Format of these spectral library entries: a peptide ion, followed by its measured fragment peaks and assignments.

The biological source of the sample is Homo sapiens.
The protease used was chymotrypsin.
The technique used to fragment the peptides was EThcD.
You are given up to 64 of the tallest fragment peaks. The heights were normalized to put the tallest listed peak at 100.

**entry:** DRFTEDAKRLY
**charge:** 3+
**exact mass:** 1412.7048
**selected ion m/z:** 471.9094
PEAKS
148.506=10.3 178.314=30.6 178.321=73.1 205.097=22.6 289.162=44.3[c2]
302.150=12.5 306.145=10.7 379.185=11.1 422.276=13.8 430.279=11.6
436.230=20.1[c3] 462.239=35.9 523.323=19.8 524.327=25.1 537.278=27.3[c4]
563.342=17.2[z4] 568.794=35.1[c9++] 570.806=18.1 599.843=16.3 603.329=11.1
623.009=21.7 624.370=15.2 625.336=29.8[c10++] 628.349=22.6 628.683=47.2
630.840=12.1 634.380=11.9[z5] 636.343=16.8 641.836=16.6[z10++] 652.366=29.0
653.369=48.2 666.320=72.3[c5] 677.353=14.0 677.853=21.4 728.389=14.7
736.388=17.7 737.390=51.8 744.437=33.6 749.406=48.9[z6] 752.466=16.4
753.414=17.3 754.416=60.0 781.347=14.6[c6] 791.936=13.1 852.384=24.5[c7]
875.477=17.0 878.449=24.9[z7] 881.508=35.8 914.491=18.6 921.015=17.0
925.461=45.0 934.011=11.7 934.513=32.7 941.479=46.5 942.488=99.5
943.025=100.0 979.495=26.5[z8] 980.483=43.5[c8] 1004.543=20.6 1009.566=18.1
1126.563=51.0[z9] 1140.609=11.8 1283.673=20.0[z10+H] 1355.671=42.9
Probability correct: 99%